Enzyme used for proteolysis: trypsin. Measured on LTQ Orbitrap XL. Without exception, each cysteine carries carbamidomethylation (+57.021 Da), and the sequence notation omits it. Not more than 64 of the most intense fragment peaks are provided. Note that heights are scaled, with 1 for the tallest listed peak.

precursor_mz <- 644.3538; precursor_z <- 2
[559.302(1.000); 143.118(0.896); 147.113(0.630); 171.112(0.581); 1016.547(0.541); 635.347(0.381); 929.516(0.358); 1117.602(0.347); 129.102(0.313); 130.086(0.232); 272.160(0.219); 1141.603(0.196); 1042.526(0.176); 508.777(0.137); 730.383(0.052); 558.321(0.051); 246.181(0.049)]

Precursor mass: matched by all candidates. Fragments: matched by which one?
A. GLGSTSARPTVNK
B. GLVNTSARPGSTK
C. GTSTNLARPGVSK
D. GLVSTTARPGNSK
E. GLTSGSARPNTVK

Option E. The matched b and y ions number 7 for A, 5 for B, 2 for C, 5 for D and 13 for E.

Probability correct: 0.99
Fragment assignments:
129.102: y1-H2O
130.086: y1-NH3
143.118: a2
147.113: y1
171.112: b2
246.181: y2
272.160: b3
508.777: y10++
558.321: y5
559.302: y11++
635.347: p-H2O++
730.383: b8
929.516: y9
1016.547: y10
1042.526: b11
1117.602: y11
1141.603: b12